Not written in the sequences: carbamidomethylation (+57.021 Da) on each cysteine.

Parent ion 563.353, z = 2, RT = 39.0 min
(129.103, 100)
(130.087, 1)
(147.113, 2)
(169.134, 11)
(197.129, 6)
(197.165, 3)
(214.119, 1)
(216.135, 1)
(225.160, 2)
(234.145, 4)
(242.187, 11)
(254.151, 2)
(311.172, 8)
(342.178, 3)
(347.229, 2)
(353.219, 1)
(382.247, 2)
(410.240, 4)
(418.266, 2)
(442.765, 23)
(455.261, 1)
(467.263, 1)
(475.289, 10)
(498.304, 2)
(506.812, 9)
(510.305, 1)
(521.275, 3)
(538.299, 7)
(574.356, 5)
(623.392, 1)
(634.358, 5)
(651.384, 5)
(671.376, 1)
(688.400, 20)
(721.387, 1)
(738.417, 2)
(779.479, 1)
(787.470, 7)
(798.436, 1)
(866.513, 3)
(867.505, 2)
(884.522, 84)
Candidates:
  IKPVNVGALSK, near certain, 99%
Modifications: none | Calculated mass: 1124.6917 Da | Matched intensity: 91% | Bonds covered: 10 of 10 | Precursor neutral mass: 1124.691 Da | Order taken from the database: none
Annotated peaks: [(129.10, "y_1-H2O"), (130.09, "y_1-NH3"), (147.11, "y_1"), (169.13, "int PV-CO"), (197.13, "int PV"), (214.12, "int VN"), (216.14, "y_2-H2O"), (225.16, "b_2-NH3"), (234.15, "y_2"), (242.19, "b_2"), (311.17, "int PVN"), (342.18, "int NVGA"), (347.23, "y_3"), (410.24, "int PVNV"), (418.27, "y_4"), (442.77, "y_9++"), (467.26, "int PVNVG"), (475.29, "y_5"), (498.30, "y_10-NH3++"), (506.81, "y_10++"), (538.30, "int PVNVGA"), (574.36, "y_6"), (671.38, "y_7-NH3"), (688.40, "y_7"), (779.48, "b_8"), (787.47, "y_8"), (866.51, "y_9-H2O"), (884.52, "y_9")]

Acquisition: The sample material stems from Homo sapiens. The method of fragmentation was HCD.